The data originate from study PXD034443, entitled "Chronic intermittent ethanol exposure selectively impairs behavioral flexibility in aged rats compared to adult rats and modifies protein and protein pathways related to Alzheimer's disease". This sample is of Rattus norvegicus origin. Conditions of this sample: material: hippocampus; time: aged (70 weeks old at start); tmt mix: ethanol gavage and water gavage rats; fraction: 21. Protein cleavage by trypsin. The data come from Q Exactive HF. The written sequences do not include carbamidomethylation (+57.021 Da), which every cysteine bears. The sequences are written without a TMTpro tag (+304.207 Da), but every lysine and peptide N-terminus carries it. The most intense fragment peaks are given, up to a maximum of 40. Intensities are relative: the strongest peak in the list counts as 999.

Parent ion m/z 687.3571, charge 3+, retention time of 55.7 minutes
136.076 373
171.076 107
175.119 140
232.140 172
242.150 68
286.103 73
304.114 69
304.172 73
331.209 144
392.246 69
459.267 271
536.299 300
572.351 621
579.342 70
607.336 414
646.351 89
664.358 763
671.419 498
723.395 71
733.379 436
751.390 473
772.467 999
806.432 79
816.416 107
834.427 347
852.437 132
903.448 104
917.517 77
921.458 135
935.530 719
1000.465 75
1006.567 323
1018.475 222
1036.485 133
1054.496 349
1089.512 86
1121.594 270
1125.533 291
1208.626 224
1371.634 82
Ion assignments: imm. Y at 136.076 | y1 at 175.119 | y2 at 232.140 | internal IQ at 242.150 | internal TSD-H2O at 286.103 | internal TSD at 304.114 | y3 at 331.209 | b1 at 392.246 | y4 at 459.267 | b3 at 536.299 | y5 at 572.351 | a4 at 579.342 | b4 at 607.336 | b5-H2O at 646.351 | b5 at 664.358 | y6 at 671.419 | a6 at 723.395 | b6-H2O at 733.379 | b6 at 751.390 | y7 at 772.467 | b7-H2O at 834.427 | b7 at 852.437 | y8-H2O at 917.517 | b8-H2O at 921.458 | y8 at 935.530 | y9 at 1006.567 | b9-H2O at 1036.485 | b9 at 1054.496 | y10 at 1121.594 | b10 at 1125.533 | y11 at 1208.626 | b12-H2O at 1371.634
Possible identities:
#1 SSGAGSTSDAYTVIQVGR 99%
Monoisotopic mass: 2059.0507 Da | Backbone bonds with an ion: 16 of 17 | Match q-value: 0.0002 | Source protein: Rab11 family-interacting protein 5 (Rab11fip5, A0A0G2K1W1) | Organism: Rattus norvegicus | Stretches of unproven order: S2-G3